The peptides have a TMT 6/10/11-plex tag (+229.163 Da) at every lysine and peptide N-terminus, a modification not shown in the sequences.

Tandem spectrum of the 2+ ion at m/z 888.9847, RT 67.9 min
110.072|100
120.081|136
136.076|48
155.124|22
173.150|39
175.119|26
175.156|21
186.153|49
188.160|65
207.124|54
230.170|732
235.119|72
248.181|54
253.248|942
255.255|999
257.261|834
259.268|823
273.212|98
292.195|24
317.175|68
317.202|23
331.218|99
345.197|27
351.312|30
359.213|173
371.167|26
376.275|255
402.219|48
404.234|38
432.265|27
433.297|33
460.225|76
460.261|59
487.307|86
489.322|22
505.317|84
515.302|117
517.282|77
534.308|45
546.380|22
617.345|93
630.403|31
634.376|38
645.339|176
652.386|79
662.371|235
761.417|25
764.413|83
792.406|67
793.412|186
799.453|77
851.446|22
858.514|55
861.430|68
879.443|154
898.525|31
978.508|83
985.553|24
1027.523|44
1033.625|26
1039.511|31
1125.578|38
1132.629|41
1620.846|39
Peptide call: ETGQFSVFFEK - 0.99
Elemental formula: C78[13C]8H127N15[15N]2O23; Calculated mass: 1775.9500 Da; Explained intensity: 34%; Cleavages seen: 10 of 10; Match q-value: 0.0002; Order not fixed by the main ion series: none
Annotated peaks: intact tag (230.170), y1 (376.275), b4 (645.339), b1 (359.213), b6 (879.443), Imm-F (120.081), a1 (331.218), a4 (617.345), y2-H2O (487.307), y2 (505.317), a5 (764.413), b7 (978.508), y3 (652.386), y4 (799.453), b3 (517.282), b6-H2O (861.430), b5 (792.406), b2 (460.261), y7 (1132.629), b8 (1125.578), y3-H2O (634.376), y5 (898.525), a2 (432.265), y6 (985.553), a6 (851.446)

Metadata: The material is from Lathyrus oleraceus subsp. oleraceus. Conditions of this sample: material: seed protein isolate. The digest was prepared with trypsin. The mass spectrometer used for acquisition was Q Exactive.